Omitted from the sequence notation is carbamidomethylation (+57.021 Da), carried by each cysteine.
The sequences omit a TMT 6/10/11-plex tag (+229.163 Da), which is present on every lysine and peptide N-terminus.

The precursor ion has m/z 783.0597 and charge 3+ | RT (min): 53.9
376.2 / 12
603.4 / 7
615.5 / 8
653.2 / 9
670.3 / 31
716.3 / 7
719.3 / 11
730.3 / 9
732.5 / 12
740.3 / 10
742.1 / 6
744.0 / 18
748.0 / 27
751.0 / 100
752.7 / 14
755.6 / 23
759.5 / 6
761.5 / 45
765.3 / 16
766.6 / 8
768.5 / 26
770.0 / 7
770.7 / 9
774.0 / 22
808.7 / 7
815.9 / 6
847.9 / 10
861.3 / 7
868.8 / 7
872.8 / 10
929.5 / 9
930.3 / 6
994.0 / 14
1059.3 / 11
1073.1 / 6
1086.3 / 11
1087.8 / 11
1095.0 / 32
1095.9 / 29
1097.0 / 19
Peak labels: y1 at 376.2; y3 at 603.4; y4 at 732.5; y5 at 861.3; y11++ at 847.9; y13++ at 994.0; b3 at 653.2; b7++ at 615.5; b9++ at 744.0; b10++ at 808.7; b11++ at 872.8; b8-H2O++ at 670.3
Matches:
#1 MYEEYQRQEEENIK (prob. 0.99)
PTMs: only the fixed ones
Chemical formula: C96[13C]8H161N23[15N]2O34S
Intensity explained: 23%
Backbone bonds with an ion: 7 of 13
Protein match: Neurobeachin (NBEA, Q8NFP9)
Order not fixed by the main ion series: Y2-E3, E4-R7, Q8-E9, N12-I13

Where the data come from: The biological source of the sample is Homo sapiens. The digesting enzyme was trypsin. Spectra were acquired by CID fragmentation; the instrument was Orbitrap Fusion. Fragment m/z values are accurate only to about 0.5.